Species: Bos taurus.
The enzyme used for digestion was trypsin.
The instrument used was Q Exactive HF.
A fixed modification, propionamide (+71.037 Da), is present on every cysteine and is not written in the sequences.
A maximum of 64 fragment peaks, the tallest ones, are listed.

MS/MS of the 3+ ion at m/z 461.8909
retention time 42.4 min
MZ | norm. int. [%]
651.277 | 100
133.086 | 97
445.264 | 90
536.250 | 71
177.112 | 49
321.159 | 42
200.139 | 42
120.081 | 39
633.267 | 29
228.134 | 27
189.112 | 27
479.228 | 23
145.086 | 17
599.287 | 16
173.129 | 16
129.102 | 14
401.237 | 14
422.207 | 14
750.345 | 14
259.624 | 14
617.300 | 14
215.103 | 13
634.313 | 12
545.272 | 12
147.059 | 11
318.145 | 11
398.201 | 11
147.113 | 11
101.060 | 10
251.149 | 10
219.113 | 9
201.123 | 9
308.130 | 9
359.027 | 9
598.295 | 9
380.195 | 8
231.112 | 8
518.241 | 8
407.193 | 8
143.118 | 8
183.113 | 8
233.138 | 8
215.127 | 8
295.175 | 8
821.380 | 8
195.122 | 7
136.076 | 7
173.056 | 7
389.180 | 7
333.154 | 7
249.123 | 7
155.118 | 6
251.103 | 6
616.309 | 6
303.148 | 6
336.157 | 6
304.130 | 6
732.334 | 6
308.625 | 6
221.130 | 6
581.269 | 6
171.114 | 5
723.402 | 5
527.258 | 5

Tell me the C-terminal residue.
K, that is, lysine.

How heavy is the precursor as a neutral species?
1382.651 Da, the result of (m/z minus 1.00728) times 3.

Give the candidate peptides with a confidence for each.
- NLSTFAVDGGTCK 0.99

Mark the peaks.
y1 147.113 | y2 321.159 | y3 422.207 | y4 479.228 | y5 536.250 | y6 651.277 | y7 750.345 | y8 821.380 | b2 228.134 | b6 634.313 | y1-H2O 129.102 | y2-H2O 303.148 | y2-NH3 304.130 | y4-H2O++ 231.112 | y5-H2O 518.241 | y5-H2O++ 259.624 | y6-H2O 633.267 | y7-H2O 732.334 | b4-H2O 398.201 | b5-H2O 545.272 | b6-H2O 616.309 | a2 200.139 | int AV-CO 143.118 | int AV 171.114 | int DG 173.056 | int LS-CO 173.129 | int LS-H2O 183.113 | int LS 201.123 | int VD 215.103 | int FA 219.113 | int TF-CO 221.130 | int TF 249.123 | int STF-H2O 318.145 | int STF 336.157 | int STFA 407.193 | imm F 120.081

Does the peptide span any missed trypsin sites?
Count: 0.

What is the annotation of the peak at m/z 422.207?
You are looking at y3 at m/z 422.207, which corresponds to the last 3 residues (TCK), charge 1+.